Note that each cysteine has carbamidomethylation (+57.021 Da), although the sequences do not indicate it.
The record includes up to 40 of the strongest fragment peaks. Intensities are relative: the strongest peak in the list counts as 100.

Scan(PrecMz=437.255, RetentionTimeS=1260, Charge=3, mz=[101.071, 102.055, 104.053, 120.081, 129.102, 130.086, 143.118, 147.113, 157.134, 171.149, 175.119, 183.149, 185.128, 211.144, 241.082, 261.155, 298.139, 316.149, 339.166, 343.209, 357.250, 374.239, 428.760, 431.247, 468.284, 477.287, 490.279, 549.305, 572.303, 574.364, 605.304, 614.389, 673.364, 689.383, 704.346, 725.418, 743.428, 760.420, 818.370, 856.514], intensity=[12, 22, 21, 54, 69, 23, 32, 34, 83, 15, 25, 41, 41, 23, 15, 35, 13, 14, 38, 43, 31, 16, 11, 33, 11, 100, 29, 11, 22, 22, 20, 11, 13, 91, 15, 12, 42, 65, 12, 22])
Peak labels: 147.113 y1 +K, 357.250 y3 +PL, 614.389 y5 +EK, 743.428 y6 +E, 856.514 y7 +L, 428.760 y7++, 477.287 y8++ +P, 129.102 y1-H2O, 130.086 y1-NH3, 725.418 y6-H2O, 468.284 y8-H2O++, 241.082 b2-NH3, 339.166 b3-H2O, 549.305 b5-H2O, 101.071 a1, 431.247 parent-H2O+++, 102.055 imm. E
Ranking:
* QEVPLEEKPLK, probability 90%
Modifications: none | Chemical formula: C59H100N14O19 | Theoretical neutral mass: 1308.7289 Da | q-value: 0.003 | Protein match: glycogenin glucosyltransferase (NEZAVI_LOCUS9127, A0A9P0HD30) | Protein positions: 636-646 | Species: Nezara viridula | Neutral mass: 1308.743 Da | Order taken from the database: Q1-V3, E7-K8, P9-L10

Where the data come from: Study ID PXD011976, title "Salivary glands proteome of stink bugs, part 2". The sample under study is from Nezara viridula. The sample: material: salivary glands; sex and stage: mature female; extract: soluble protein extract, trypsin digest. Digestion protease: trypsin. The instrument used was Q Exactive Plus.